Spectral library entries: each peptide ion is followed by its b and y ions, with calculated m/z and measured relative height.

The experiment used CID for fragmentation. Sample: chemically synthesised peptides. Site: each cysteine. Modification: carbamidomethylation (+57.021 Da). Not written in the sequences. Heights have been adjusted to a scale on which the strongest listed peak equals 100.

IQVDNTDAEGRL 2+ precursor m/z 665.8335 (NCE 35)
[242.150, 29] (b2+)
[288.203, 1] (y2+)
[341.218, 10] (b3+)
[345.224, 15] (y3+)
[381.193, 1] (y7++)
[438.215, 1] (y8++)
[456.245, 6] (b4+)
[474.267, 11] (y4+)
[495.728, 1] (y9++)
[545.262, 20] (y10++)
[545.304, 20] (y5+)
[570.288, 4] (b5+)
[600.286, 43] (b11++)
[609.291, 14] (y11++)
[660.331, 5] (y6+)
[671.336, 1] (b6+)
[761.379, 12] (y7+)
[786.363, 6] (b7+)
[857.400, 5] (b8+)
[875.422, 17] (y8+)
[986.443, 9] (b9+)
[990.449, 49] (y9+)
[1043.464, 1] (b10+)
[1089.517, 100] (y10+)
[1199.565, 1] (b11+)
[1217.576, 1] (y11+)

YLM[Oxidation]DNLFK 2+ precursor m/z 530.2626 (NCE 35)
[261.158, 1] (y4++)
[277.155, 15] (b2+)
[294.181, 7] (y2+)
[392.189, 3] (y6++)
[407.265, 2] (y3+)
[424.190, 4] (b3+)
[448.731, 12] (y7++)
[521.308, 13] (y4+)
[539.217, 2] (b4+)
[636.335, 20] (y5+)
[653.260, 1] (b5+)
[766.344, 5] (b6+)
[783.371, 100] (y6+)
[896.455, 12] (y7+)
[913.412, 4] (b7+)

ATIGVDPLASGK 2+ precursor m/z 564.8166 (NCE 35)
[173.092, 1] (b2+)
[204.134, 2] (y2+)
[286.176, 1] (b3+)
[291.166, 7] (y3+)
[343.198, 7] (b4+)
[344.187, 1] (y7++)
[362.203, 3] (y4+)
[393.721, 1] (y8++)
[422.232, 1] (y9++)
[442.266, 14] (b5+)
[475.287, 1] (y5+)
[478.774, 100] (y10++)
[529.298, 4] (y11++)
[557.293, 2] (b6+)
[572.340, 16] (y6+)
[654.346, 1] (b7+)
[687.367, 54] (y7+)
[767.430, 2] (b8+)
[786.436, 18] (y8+)
[838.467, 5] (b9+)
[843.457, 54] (y9+)
[925.499, 4] (b10+)
[956.541, 11] (y10+)
[982.520, 1] (b11+)
[1057.589, 1] (y11+)

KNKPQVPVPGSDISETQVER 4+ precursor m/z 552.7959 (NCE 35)
[156.769, 1] (b4+++)
[175.119, 8] (y1+)
[186.124, 1] (b3++)
[202.119, 1] (y3++)
[232.478, 1] (b6+++)
[243.145, 1] (b2+)
[264.829, 1] (b7+++)
[266.148, 2] (y4++)
[304.162, 19] (y2+)
[316.672, 7] (y5++)
[330.203, 2] (b9+++)
[348.214, 3] (b6++)
[349.210, 1] (b10+++)
[371.240, 1] (b3+)
[378.221, 2] (b11+++)
[381.193, 4] (y6++)
[396.740, 1] (b7++)
[403.230, 26] (y3+)
[416.563, 10] (b12+++)
[424.709, 20] (y7++)
[446.274, 41] (b8++)
[454.258, 37] (b13+++)
[481.251, 7] (y8++)
[483.268, 64] (b14+++)
[494.801, 5] (b9++)
[523.311, 3] (b10++)
[526.282, 14] (b15+++)
[531.289, 37] (y4+)
[538.765, 17] (y9++)
[559.965, 17] (b16+++)
[566.827, 8] (b11++)
[582.281, 4] (y10++)
[596.352, 10] (b5+)
[602.651, 27] (b17+++)
[624.341, 100] (b12++)
[632.336, 43] (y5+)
[635.674, 30] (b18+++)
[656.013, 2] (y18+++)
[659.318, 2] (y12++)
[678.688, 44] (b19+++)
[680.883, 94] (b13++)
[695.420, 4] (b6+)
[724.399, 23] (b14++)
[757.378, 1] (y14++)
[761.379, 20] (y6+)
[788.920, 31] (b15++)
[792.473, 2] (b7+)
[839.444, 5] (b16++)
[848.411, 35] (y7+)
[870.942, 1] (y16++)
[891.541, 3] (b8+)
[903.473, 20] (b17++)
[919.468, 1] (y17++)
[953.007, 1] (b18++)
[961.495, 1] (y8+)
[988.594, 1] (b9+)
[1017.529, 1] (b19++)
[1045.615, 1] (b10+)

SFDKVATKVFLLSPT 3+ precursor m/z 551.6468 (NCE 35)
[217.118, 26] (y2+)
[235.108, 3] (b2+)
[304.150, 31] (y3+)
[324.671, 1] (b6++)
[350.135, 2] (b3+)
[375.195, 1] (b7++)
[417.234, 2] (y4+)
[439.243, 3] (b8++)
[478.230, 1] (b4+)
[488.777, 12] (b9++)
[503.303, 1] (y9++)
[530.318, 6] (y5+)
[538.821, 1] (y10++)
[562.311, 7] (b10++)
[577.298, 3] (b5+)
[618.853, 13] (b11++)
[648.335, 8] (b6+)
[652.403, 1] (y12++)
[675.395, 87] (b12++)
[677.387, 3] (y6+)
[709.916, 23] (y13++)
[718.911, 100] (b13++)
[749.383, 7] (b7+)
[767.437, 2] (b14++)
[776.455, 2] (y7+)
[783.451, 1] (y14++)
[877.478, 5] (b8+)
[904.550, 1] (y8+)
[976.546, 1] (b9+)
[1005.598, 1] (y9+)
[1076.635, 1] (y10+)
[1123.615, 1] (b10+)
[1175.703, 1] (y11+)
[1236.699, 1] (b11+)

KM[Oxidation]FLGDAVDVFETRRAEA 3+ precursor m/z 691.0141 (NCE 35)
[212.107, 1] (b3++)
[219.098, 1] (y2+)
[276.138, 2] (b2+)
[290.135, 1] (y3+)
[297.159, 1] (b5++)
[352.196, 3] (y6++)
[354.673, 2] (b6++)
[390.191, 1] (b7++)
[416.717, 1] (y7++)
[423.206, 1] (b3+)
[446.236, 4] (y4+)
[490.251, 2] (y8++)
[497.239, 3] (b9++)
[536.290, 2] (b4+)
[539.786, 38] (y9++)
[546.773, 2] (b10++)
[593.312, 2] (b5+)
[597.299, 11] (y10++)
[602.337, 26] (y5+)
[620.308, 6] (b11++)
[646.833, 26] (y11++)
[682.352, 53] (y12++)
[703.385, 2] (y6+)
[708.339, 3] (b6+)
[735.353, 2] (b13++)
[739.865, 7] (y13++)
[768.376, 45] (y14++)
[813.403, 3] (b14++)
[824.918, 26] (y15++)
[832.427, 2] (y7+)
[878.444, 3] (b8+)
[891.454, 7] (b15++)
[898.452, 83] (y16++)
[971.970, 100] (y17++)
[979.496, 2] (y8+)
[991.494, 4] (b17++)
[993.471, 10] (b9+)
[1078.564, 4] (y9+)
[1092.539, 5] (b10+)
[1193.591, 2] (y10+)
[1363.696, 1] (y12+)
[1368.650, 1] (b12+)

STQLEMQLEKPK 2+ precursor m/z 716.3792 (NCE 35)
[244.166, 45] (y2+)
[317.146, 11] (b3+)
[372.261, 52] (y3+)
[430.230, 15] (b4+)
[437.247, 1] (y7++)
[501.303, 23] (y4+)
[558.310, 12] (y9++)
[559.272, 21] (b5+)
[614.387, 70] (y5+)
[622.339, 48] (y10++)
[643.326, 1] (b11++)
[672.863, 22] (y11++)
[690.313, 23] (b6+)
[742.446, 26] (y6+)
[818.371, 13] (b7+)
[873.486, 95] (y7+)
[931.455, 30] (b8+)
[1002.529, 100] (y8+)
[1060.498, 46] (b9+)
[1115.613, 60] (y9+)
[1188.593, 10] (b10+)
[1243.672, 10] (y10+)
[1285.646, 1] (b11+)

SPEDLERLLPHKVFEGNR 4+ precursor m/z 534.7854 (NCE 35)
[175.119, 1] (y1+)
[185.092, 6] (b2+)
[238.117, 1] (y4++)
[289.162, 1] (y2+)
[311.651, 1] (y5++)
[314.135, 4] (b3+)
[329.510, 1] (y8+++)
[346.183, 9] (y3+)
[361.185, 1] (y6++)
[361.861, 14] (y9+++)
[399.556, 2] (y10+++)
[414.198, 8] (b7++)
[425.233, 20] (y7++)
[429.162, 6] (b4+)
[437.251, 1] (y11+++)
[470.740, 25] (b8++)
[475.226, 8] (y4+)
[489.284, 7] (y12+++)
[493.762, 9] (y8++)
[505.616, 18] (b13+++)
[527.282, 6] (b9++)
[542.246, 100] (b5+)
[542.288, 100] (y9++)
[554.638, 4] (b14+++)
[569.993, 35] (y14+++)
[575.809, 1] (b10++)
[597.653, 8] (b15+++)
[598.830, 7] (y10++)
[608.336, 57] (y15+++)
[616.660, 8] (b16+++)
[622.294, 39] (y5+)
[644.338, 8] (b11++)
[654.674, 3] (b17+++)
[655.372, 6] (y11++)
[671.288, 2] (b6+)
[708.386, 5] (b12++)
[721.363, 39] (y6+)
[733.423, 1] (y12++)
[757.920, 1] (b13++)
[797.944, 1] (y13++)
[827.389, 6] (b7+)
[831.454, 1] (b14++)
[849.458, 14] (y7+)
[854.486, 1] (y14++)
[924.486, 1] (b16++)
[940.473, 13] (b8+)
[986.517, 1] (y8+)
[1053.557, 4] (b9+)
[1083.569, 1] (y9+)

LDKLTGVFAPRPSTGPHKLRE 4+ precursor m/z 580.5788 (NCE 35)
[179.110, 1] (b3++)
[209.126, 1] (y3++)
[228.138, 1] (y5+++)
[229.118, 3] (b2+)
[260.489, 1] (y6+++)
[273.174, 1] (y4++)
[279.496, 1] (y7+++)
[286.176, 1] (b5++)
[304.162, 3] (y2+)
[341.703, 2] (y5++)
[342.189, 1] (y9+++)
[357.213, 8] (b3+)
[364.221, 1] (b7++)
[374.540, 1] (y10+++)
[390.230, 2] (y6++)
[400.236, 1] (b11+++)
[417.246, 7] (y3+)
[418.741, 3] (y7++)
[426.574, 1] (y11+++)
[432.587, 1] (b12+++)
[458.925, 7] (y12+++)
[469.264, 2] (y8++)
[470.297, 26] (b4+)
[473.274, 8] (b9++)
[482.604, 8] (y13+++)
[495.280, 1] (b14+++)
[512.780, 3] (y9++)
[521.800, 1] (b10++)
[545.341, 15] (y4+)
[546.638, 3] (b16+++)
[561.307, 36] (y10++)
[564.650, 16] (y15+++)
[571.345, 24] (b5+)
[583.657, 6] (y16+++)
[592.325, 1] (b17+++)
[635.023, 2] (b18+++)
[639.357, 2] (y11++)
[648.377, 1] (b12++)
[682.399, 7] (y5+)
[687.884, 44] (y12++)
[691.893, 9] (b13++)
[723.402, 37] (y13++)
[724.752, 31] (b20+++)
[727.435, 2] (b7+)
[742.417, 5] (b14++)
[770.928, 4] (b15++)
[779.452, 2] (y6+)
[796.936, 100] (y14++)
[819.454, 1] (b16++)
[836.474, 1] (y7+)
[846.471, 8] (y15++)
[874.981, 41] (y16++)
[887.984, 1] (b17++)
[925.505, 17] (y17++)
[945.540, 1] (b9+)
[982.047, 5] (y18++)
[1046.095, 1] (y19++)
[1086.624, 1] (b20++)
[1121.606, 1] (y10+)

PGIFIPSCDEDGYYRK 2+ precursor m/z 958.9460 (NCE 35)
[268.166, 1] (b3+)
[303.214, 1] (y2+)
[415.234, 15] (b4+)
[466.277, 1] (y3+)
[523.233, 1] (y8++)
[528.318, 16] (b5+)
[603.248, 1] (y9++)
[625.371, 1] (b6+)
[629.341, 1] (y4+)
[646.764, 1] (y10++)
[686.362, 21] (y5+)
[695.291, 8] (y11++)
[712.403, 1] (b7+)
[751.833, 4] (y12++)
[801.389, 3] (y6+)
[825.367, 8] (y13++)
[872.433, 2] (b8+)
[881.909, 2] (y14++)
[885.893, 9] (b15++)
[910.420, 4] (y15++)
[930.432, 15] (y7+)
[987.460, 6] (b9+)
[1045.458, 1] (y8+)
[1116.503, 2] (b10+)
[1205.489, 2] (y9+)
[1231.530, 16] (b11+)
[1288.551, 1] (b12+)
[1292.521, 4] (y10+)
[1389.574, 100] (y11+)
[1451.615, 1] (b13+)
[1502.658, 7] (y12+)
[1614.678, 1] (b14+)
[1649.726, 2] (y13+)
[1762.811, 1] (y14+)
[1770.779, 1] (b15+)

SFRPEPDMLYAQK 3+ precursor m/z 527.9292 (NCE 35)
[196.108, 1] (b3++)
[235.108, 2] (b2+)
[255.140, 3] (y4++)
[275.171, 1] (y2+)
[309.156, 1] (b5++)
[311.682, 7] (y5++)
[346.208, 15] (y3+)
[357.682, 5] (b6++)
[377.202, 12] (y6++)
[391.209, 5] (b3+)
[415.196, 18] (b7++)
[434.715, 1] (y7++)
[480.716, 28] (b8++)
[483.242, 33] (y8++)
[488.262, 1] (b4+)
[509.272, 100] (y4+)
[537.258, 47] (b9++)
[596.289, 7] (y10++)
[617.304, 26] (b5+)
[618.790, 19] (b10++)
[622.356, 27] (y5+)
[654.308, 8] (b11++)
[674.340, 10] (y11++)
[714.357, 1] (b6+)
[718.337, 13] (b12++)
[747.874, 1] (y12++)
[753.396, 11] (y6+)
[829.384, 14] (b7+)
[868.423, 3] (y7+)
[960.424, 9] (b8+)
[965.476, 2] (y8+)
[1073.508, 2] (b9+)
[1094.519, 1] (y9+)
[1236.572, 1] (b10+)

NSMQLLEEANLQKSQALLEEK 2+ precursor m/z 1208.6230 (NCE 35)
[405.198, 13] (y3+)
[461.181, 6] (b4+)
[518.282, 54] (y4+)
[574.265, 18] (b5+)
[587.327, 1] (y10++)
[631.366, 33] (y5+)
[687.349, 22] (b6+)
[702.403, 41] (y6+)
[736.409, 5] (y13++)
[750.380, 3] (b13++)
[816.392, 12] (b7+)
[830.462, 18] (y7+)
[865.452, 8] (y15++)
[893.444, 28] (b16++)
[917.494, 100] (y8+)
[945.435, 18] (b8+)
[1006.528, 12] (b18++)
[1016.472, 21] (b9+)
[1045.589, 83] (y9+)
[1108.086, 32] (y19++)
[1130.515, 21] (b10+)
[1173.647, 75] (y10+)
[1243.599, 67] (b11+)
[1286.731, 53] (y11+)
[1371.657, 24] (b12+)
[1400.774, 73] (y12+)
[1471.812, 90] (y13+)
[1499.752, 8] (b13+)
[1586.784, 15] (b14+)
[1600.854, 71] (y14+)
[1714.843, 27] (b15+)
[1729.897, 56] (y15+)
[1785.880, 16] (b16+)
[1842.981, 28] (y16+)
[1898.964, 22] (b17+)
[1956.065, 8] (y17+)